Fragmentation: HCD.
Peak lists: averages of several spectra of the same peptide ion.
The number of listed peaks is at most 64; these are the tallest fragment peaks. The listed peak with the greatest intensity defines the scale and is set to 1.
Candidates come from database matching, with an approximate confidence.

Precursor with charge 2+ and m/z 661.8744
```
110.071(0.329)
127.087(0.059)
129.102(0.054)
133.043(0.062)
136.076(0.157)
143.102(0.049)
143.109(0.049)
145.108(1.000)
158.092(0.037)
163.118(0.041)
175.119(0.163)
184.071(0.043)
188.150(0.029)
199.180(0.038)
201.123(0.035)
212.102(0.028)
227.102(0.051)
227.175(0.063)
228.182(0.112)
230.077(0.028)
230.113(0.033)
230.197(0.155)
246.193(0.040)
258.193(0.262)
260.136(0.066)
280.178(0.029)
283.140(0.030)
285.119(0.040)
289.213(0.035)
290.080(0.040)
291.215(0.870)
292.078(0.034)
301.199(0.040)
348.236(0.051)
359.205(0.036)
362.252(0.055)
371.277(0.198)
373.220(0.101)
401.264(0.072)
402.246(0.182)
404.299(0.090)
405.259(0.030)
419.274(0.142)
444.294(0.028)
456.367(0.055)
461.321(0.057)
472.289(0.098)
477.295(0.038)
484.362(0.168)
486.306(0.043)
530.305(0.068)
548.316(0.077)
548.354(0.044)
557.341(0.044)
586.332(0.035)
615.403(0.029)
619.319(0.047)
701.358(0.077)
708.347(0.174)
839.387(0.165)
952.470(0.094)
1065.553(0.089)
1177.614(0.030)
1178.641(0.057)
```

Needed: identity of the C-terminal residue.
Lysine (K)

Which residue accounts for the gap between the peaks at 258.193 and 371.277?
gap=113.084; residue=leucine or isoleucine (L/I); residue mass=113.084

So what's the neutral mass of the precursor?
Multiplying (m/z − 1.00728) by 2 gives a neutral mass of 1321.734 Da.

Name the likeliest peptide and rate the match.
1. (+144.10)-ILLMC(+57.02)EQK(+144.10): 99%

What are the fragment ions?
m/z 133.04: C(cam) immonium
m/z 145.11: whole tag
m/z 199.18: LL-CO internal
m/z 227.18: LL internal
m/z 230.20: a1
m/z 258.19: b1
m/z 290.08: C(+57.02)E internal
m/z 291.22: y1
m/z 292.08: MC(+57.02) internal
m/z 371.28: b2
m/z 401.26: y2-H2O
m/z 402.25: y2-NH3
m/z 419.27: y2
m/z 456.37: a3
m/z 484.36: b3
m/z 530.31: y3-H2O
m/z 548.32: y3
m/z 615.40: b4
m/z 708.35: y4
m/z 839.39: y5
m/z 952.47: y6
m/z 1065.55: y7